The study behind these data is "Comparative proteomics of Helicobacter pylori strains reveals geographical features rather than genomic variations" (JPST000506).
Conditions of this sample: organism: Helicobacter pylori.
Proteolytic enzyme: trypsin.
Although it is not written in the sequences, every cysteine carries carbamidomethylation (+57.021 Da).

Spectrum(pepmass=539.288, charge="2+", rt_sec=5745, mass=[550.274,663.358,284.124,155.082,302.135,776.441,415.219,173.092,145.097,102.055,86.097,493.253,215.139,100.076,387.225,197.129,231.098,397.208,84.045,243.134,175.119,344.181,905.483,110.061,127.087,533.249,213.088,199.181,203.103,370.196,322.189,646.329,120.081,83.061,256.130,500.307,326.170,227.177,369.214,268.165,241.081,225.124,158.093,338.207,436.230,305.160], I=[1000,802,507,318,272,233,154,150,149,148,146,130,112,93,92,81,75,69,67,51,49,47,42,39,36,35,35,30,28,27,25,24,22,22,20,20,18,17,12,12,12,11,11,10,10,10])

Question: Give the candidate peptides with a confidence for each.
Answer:
1. ATEILGGNFR, probability 0.99

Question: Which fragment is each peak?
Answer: 550.27 -> y5, 663.36 -> y6, 284.12 -> b3-H2O, 155.08 -> b2-H2O, 302.14 -> b3, 776.44 -> y7, 415.22 -> b4, 173.09 -> b2, 145.10 -> a2, 102.06 -> E immonium, 86.10 -> L/I immonium, 493.25 -> y4, 215.14 -> internal-EI-CO, 387.23 -> a4, 231.10 -> internal-TE, 397.21 -> b4-H2O, 84.05 -> E-H2O immonium, 243.13 -> internal-EI, 175.12 -> y1, 344.18 -> internal-TEI, 905.48 -> y8, 533.25 -> y5-NH3, 213.09 -> internal-TE-H2O, 199.18 -> internal-IL-CO, 203.10 -> internal-TE-CO, 322.19 -> y2, 646.33 -> y6-NH3, 120.08 -> F immonium, 326.17 -> internal-TEI-H2O, 227.18 -> internal-IL, 225.12 -> internal-EI-H2O, 158.09 -> y1-NH3, 436.23 -> y3, 305.16 -> y2-NH3

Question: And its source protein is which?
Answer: Fumarate hydratase class II (fumC, O25883, Helicobacter pylori), residues 113 to 122.

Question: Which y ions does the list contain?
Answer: y1, y2, y3, y4, y5, y6, y7 and y8.

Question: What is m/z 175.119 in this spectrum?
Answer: The signal at m/z 175.119 corresponds to y1, namely the last residue (R), charge 1+.

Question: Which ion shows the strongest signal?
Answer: The peak at m/z 550.274 is assigned to y5, which represents the last 5 residues (GGNFR), charge 1+.